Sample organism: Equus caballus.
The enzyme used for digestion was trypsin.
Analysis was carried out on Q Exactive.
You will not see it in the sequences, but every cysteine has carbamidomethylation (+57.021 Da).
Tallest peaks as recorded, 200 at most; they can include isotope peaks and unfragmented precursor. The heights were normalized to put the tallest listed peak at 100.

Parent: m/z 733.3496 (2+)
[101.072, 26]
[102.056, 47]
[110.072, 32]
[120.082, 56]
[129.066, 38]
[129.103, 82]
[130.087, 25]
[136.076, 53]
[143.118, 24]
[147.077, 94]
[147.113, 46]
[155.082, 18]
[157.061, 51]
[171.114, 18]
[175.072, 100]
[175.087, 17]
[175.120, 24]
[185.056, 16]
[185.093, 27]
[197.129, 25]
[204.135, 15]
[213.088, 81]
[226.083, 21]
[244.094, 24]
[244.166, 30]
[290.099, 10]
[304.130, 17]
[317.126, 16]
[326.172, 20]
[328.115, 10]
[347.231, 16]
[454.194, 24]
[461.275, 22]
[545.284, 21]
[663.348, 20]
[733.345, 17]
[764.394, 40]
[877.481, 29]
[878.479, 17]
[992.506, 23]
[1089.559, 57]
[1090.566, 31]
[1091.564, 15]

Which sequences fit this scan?
- SSSDPDLTW[Oxidation]NSLK 0.90

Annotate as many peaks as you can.
175.072 b2; 147.077 a2; 129.103 y1-H2O; 213.088 internal DP; 1089.559 y9; 157.061 b2-H2O; 147.113 y1; 764.394 y6; 1090.566 y9 isotope; 877.481 y7; 185.093 internal DP-CO; 130.087 y1-NH3; 244.094 b3-H2O; 992.506 y8; 461.275 y4; 545.284 y9++; 663.348 y5; 326.172 internal PDL; 733.345 parent++; 878.479 y7 isotope; 304.130 internal TW[Oxidation]; 317.126 internal W[Oxidation]N; 347.231 y3; 1091.564 y9 2nd isotope; 328.115 internal DPD; 290.099 internal SSD

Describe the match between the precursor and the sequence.
By calculation the m/z is 733.3439, which means an error of +7.8 ppm.

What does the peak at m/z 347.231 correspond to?
The ion at m/z 347.231 is y3, corresponding to the last 3 residues (SLK), charge 1+.

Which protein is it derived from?
Serotransferrin (TF, P27425), residues 457 to 469; it is shared, with other genes numbering 1.

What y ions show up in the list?
y1, y3, y4, y5, y6, y7, y8 and y9.